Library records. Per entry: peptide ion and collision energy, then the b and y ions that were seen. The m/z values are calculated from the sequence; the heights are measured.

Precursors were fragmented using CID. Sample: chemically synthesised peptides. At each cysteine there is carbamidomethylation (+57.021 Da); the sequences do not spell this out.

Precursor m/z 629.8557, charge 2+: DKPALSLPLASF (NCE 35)
534.292, 999 [y5]
725.419, 817 [b7]
1006.593, 700 [b10]
525.303, 511 [b5]
1015.582, 487 [y10]
612.335, 385 [b6]
734.408, 348 [y7]
253.118, 287 [y2]
547.316, 270 [b11++]
647.376, 262 [y6]
935.556, 243 [b9]
1093.625, 188 [b11]
503.800, 92 [b10++]
244.129, 70 [b2]
847.492, 66 [y8]
324.155, 64 [y3]
412.219, 41 [b4]
572.342, 25 [y11++]
822.472, 22 [b8]
437.239, 20 [y4]
468.282, 18 [b9++]
918.529, 11 [y9]
341.182, 4 [b3]
363.213, 2 [b7++]
1143.677, 1 [y11]

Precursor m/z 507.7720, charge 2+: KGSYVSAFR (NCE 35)
886.442, 999 [y8]
480.257, 291 [y4]
829.420, 253 [y7]
579.325, 212 [y5]
742.388, 134 [y6]
840.425, 67 [b8]
535.287, 56 [b5]
186.124, 53 [b2]
436.219, 52 [b4]
393.224, 43 [y3]
175.119, 40 [y1]
693.357, 24 [b7]
322.187, 20 [y2]
273.156, 17 [b3]
622.320, 11 [b6]
290.166, 11 [y5++]
420.716, 8 [b8++]
415.214, 4 [y7++]
347.182, 1 [b7++]
268.147, 1 [b5++]

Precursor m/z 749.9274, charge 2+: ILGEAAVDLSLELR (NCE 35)
845.473, 999 [y7]
944.541, 758 [y8]
1015.578, 577 [y9]
617.362, 485 [y5]
1086.615, 428 [y10]
1272.679, 423 [y12]
654.382, 352 [b7]
530.330, 306 [y4]
730.446, 248 [y6]
417.246, 212 [y3]
555.314, 211 [b6]
882.493, 198 [b9]
769.409, 149 [b8]
636.843, 144 [y12++]
288.203, 135 [y2]
969.525, 129 [b10]
1211.652, 117 [b12]
693.385, 90 [y13++]
413.239, 88 [b4]
484.277, 84 [b5]
1082.609, 75 [b11]
1324.736, 65 [b13]
1215.658, 41 [y11]
284.197, 33 [b3]
227.175, 32 [b2]
543.811, 14 [y10++]
423.240, 11 [y7++]
608.333, 11 [y11++]
1385.763, 11 [y13]
508.293, 5 [y9++]

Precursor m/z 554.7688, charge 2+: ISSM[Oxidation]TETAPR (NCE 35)
272.172, 999 [y2]
454.711, 961 [y8++]
837.366, 518 [b8]
908.414, 505 [y8]
343.209, 486 [y3]
444.257, 483 [y4]
674.347, 483 [y6]
498.227, 355 [y9++]
995.446, 266 [y9]
821.382, 241 [y7]
573.299, 240 [y5]
665.281, 133 [b6]
201.123, 131 [b2]
766.329, 128 [b7]
435.191, 109 [b4]
175.119, 92 [y1]
411.195, 76 [y7++]
934.419, 56 [b9]
288.155, 20 [b3]
287.153, 10 [y5++]

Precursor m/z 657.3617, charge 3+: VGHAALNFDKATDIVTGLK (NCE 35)
838.965, 999 [y16++]
803.446, 636 [y15++]
917.530, 341 [y9]
846.493, 323 [y8]
523.316, 281 [y10++]
767.927, 217 [y14++]
630.419, 199 [y6]
925.453, 191 [b9]
613.320, 161 [b12++]
294.156, 150 [b3]
745.445, 150 [y7]
562.796, 118 [b11++]
907.494, 110 [y17++]
365.193, 103 [b4]
549.314, 99 [b6]
670.833, 93 [b13++]
418.266, 84 [y4]
436.230, 76 [b5]
810.426, 70 [b8]
517.334, 67 [y5]
711.385, 64 [y13++]
855.944, 61 [b17++]
527.277, 59 [b10++]
727.375, 57 [b14++]
936.005, 54 [y18++]
1045.625, 52 [y10]
580.830, 50 [y11++]
663.357, 42 [b7]
776.910, 36 [b15++]
827.433, 32 [b16++]
1160.652, 29 [y11]
912.486, 28 [b18++]
317.218, 27 [y3]
463.230, 21 [b9++]
1053.548, 16 [b10]
373.226, 14 [y7++]
260.197, 13 [y2]
1307.721, 9 [y12]
459.269, 8 [y9++]
1124.585, 6 [b11]
405.716, 5 [b8++]
332.182, 3 [b7++]
423.750, 3 [y8++]
1421.763, 3 [y13]
275.161, 2 [b6++]
1340.659, 2 [b13]
1453.743, 2 [b14]
259.171, 2 [y5++]
1552.812, 1 [b15]

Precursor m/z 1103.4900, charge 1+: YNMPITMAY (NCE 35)
922.416, 999 [b8]
851.379, 681 [b7]
695.343, 599 [y6]
826.384, 242 [y7]
720.339, 173 [b6]
619.291, 139 [b5]
409.154, 47 [b3]
485.206, 19 [y4]
940.427, 19 [y8]
506.207, 8 [b4]
384.159, 2 [y3]
598.291, 2 [y5]

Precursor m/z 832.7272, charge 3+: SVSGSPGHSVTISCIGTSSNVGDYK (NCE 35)
814.391, 999 [b17++]
1027.469, 746 [y10]
782.368, 427 [y7]
735.356, 361 [b15++]
869.400, 305 [y8]
970.448, 275 [y9]
1007.979, 267 [b21++]
763.867, 235 [b16++]
695.336, 221 [y6]
482.225, 203 [y4]
801.377, 197 [y15++]
857.907, 191 [b18++]
1109.559, 191 [b12]
796.358, 174 [b9]
901.423, 167 [b19++]
1140.553, 138 [y11]
310.176, 134 [y2]
958.444, 133 [b20++]
581.293, 130 [y5]
570.780, 115 [y11++]
895.427, 101 [b10]
750.854, 100 [y14++]
694.312, 90 [y13++]
709.326, 75 [b8]
996.474, 68 [b11]
678.814, 67 [b14++]
1356.621, 67 [b14]
425.203, 53 [y3]
991.468, 49 [y19++]
1300.584, 45 [y12]
1469.705, 44 [b15]
1083.510, 44 [y21++]
598.799, 41 [b13++]
1039.994, 40 [y20++]
894.428, 38 [y17++]
1196.591, 36 [b13]
1387.616, 25 [y13]
418.193, 24 [b5]
398.683, 24 [b9++]
1112.021, 16 [y22++]
435.204, 15 [y8++]
355.167, 14 [b8++]
572.267, 10 [b7]
291.150, 9 [y5++]
1627.774, 8 [b17]
514.238, 5 [y10++]
331.161, 5 [b4]
448.217, 4 [b10++]

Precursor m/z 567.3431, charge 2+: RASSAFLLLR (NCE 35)
959.567, 999 [b9]
846.483, 978 [b8]
733.399, 732 [b7]
977.578, 604 [y9]
906.541, 392 [y8]
175.119, 354 [y1]
620.315, 311 [b6]
819.509, 189 [y7]
514.371, 164 [y4]
288.203, 149 [y2]
732.477, 143 [y6]
661.440, 135 [y5]
367.203, 117 [b7++]
401.287, 97 [y3]
423.745, 75 [b8++]
473.247, 74 [b5]
402.210, 61 [b4]
228.146, 55 [b2]
480.287, 43 [b9++]
453.774, 40 [y8++]
489.293, 26 [y9++]
315.178, 23 [b3]
410.258, 21 [y7++]
331.223, 17 [y5++]
310.661, 14 [b6++]
237.127, 5 [b5++]

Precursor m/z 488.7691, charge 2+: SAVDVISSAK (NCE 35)
818.462, 999 [y8]
719.393, 915 [y7]
505.298, 485 [y5]
409.735, 408 [y8++]
392.214, 328 [y4]
472.240, 295 [b5]
604.366, 205 [y6]
585.324, 197 [b6]
159.076, 191 [b2]
258.145, 185 [b3]
305.182, 151 [y3]
373.172, 127 [b4]
672.356, 116 [b7]
445.253, 26 [y9++]
830.425, 20 [b9]
218.150, 17 [y2]
889.499, 12 [y9]
759.388, 11 [b8]
147.113, 7 [y1]
302.687, 2 [y6++]
360.200, 2 [y7++]
253.153, 1 [y5++]

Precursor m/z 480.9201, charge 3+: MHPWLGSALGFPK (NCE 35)
497.252, 999 [b9++]
448.255, 986 [y4]
440.710, 389 [b8++]
561.340, 365 [y5]
405.192, 158 [b7++]
599.297, 158 [b11++]
880.413, 155 [b8]
269.107, 145 [b2]
391.234, 130 [y3]
388.719, 118 [y8++]
525.763, 108 [b10++]
360.208, 104 [y7++]
665.323, 101 [b5]
281.173, 73 [y5++]
333.165, 71 [b5++]
632.377, 67 [y6]
244.166, 65 [y2]
366.159, 60 [b3]
361.676, 57 [b6++]
776.430, 52 [y8]
445.261, 43 [y9++]
722.344, 42 [b6]
586.827, 42 [y11++]
647.824, 38 [b12++]
719.409, 37 [y7]
552.239, 36 [b4]
809.376, 30 [b7]
538.300, 20 [y10++]
147.113, 20 [y1]
196.121, 13 [y3++]

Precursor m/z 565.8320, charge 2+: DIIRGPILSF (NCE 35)
878.546, 999 [b8]
483.293, 851 [b9++]
253.118, 531 [y2]
765.462, 480 [b7]
965.578, 342 [b9]
366.202, 221 [y3]
498.303, 196 [b4]
633.361, 168 [y6]
451.777, 167 [y8++]
902.546, 166 [y8]
789.462, 121 [y7]
439.777, 100 [b8++]
166.086, 81 [y1]
229.118, 71 [b2]
555.325, 55 [b5]
576.339, 44 [y5]
342.202, 32 [b3]
652.378, 8 [b6]
383.235, 8 [b7++]
479.286, 4 [y4]
508.319, 4 [y9++]
395.235, 1 [y7++]

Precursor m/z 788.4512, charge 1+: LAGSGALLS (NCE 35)
683.409, 999 [b8]
570.325, 386 [b7]
604.330, 92 [y7]
457.241, 68 [b6]
675.367, 29 [y8]
386.203, 21 [b5]
329.182, 16 [b4]
460.277, 15 [y5]
547.309, 12 [y6]
403.255, 8 [y4]
242.150, 7 [b3]
332.218, 5 [y3]

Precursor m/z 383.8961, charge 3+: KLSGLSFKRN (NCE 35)
511.293, 999 [y9++]
454.751, 649 [y8++]
326.182, 50 [y5++]
417.257, 48 [y3]
411.235, 43 [y7++]
282.666, 38 [y4++]
564.325, 33 [y4]
651.357, 32 [y5]
289.162, 22 [y2]
499.324, 18 [b5]
586.356, 10 [b6]
242.186, 9 [b2]
509.314, 8 [b9++]
209.132, 5 [y3++]
821.463, 4 [y7]
293.682, 4 [b6++]
733.424, 4 [b7]
133.061, 4 [y1]
431.263, 2 [b8++]
329.218, 2 [b3]
386.240, 2 [b4]
764.441, 1 [y6]
908.495, 1 [y8]
121.597, 1 [b2++]
250.166, 1 [b5++]
382.724, 1 [y6++]

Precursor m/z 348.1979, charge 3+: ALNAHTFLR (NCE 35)
429.733, 999 [y7++]
185.128, 117 [b2]
486.275, 60 [y8++]
337.193, 46 [y5++]
372.711, 38 [y6++]
435.271, 17 [y3]
254.137, 10 [b5++]
299.171, 9 [b3]
536.319, 7 [y4]
268.663, 5 [y4++]
288.203, 4 [y2]
507.267, 3 [b5]
175.119, 3 [y1]
673.378, 2 [y5]
378.195, 2 [b7++]
744.415, 1 [y6]
218.139, 1 [y3++]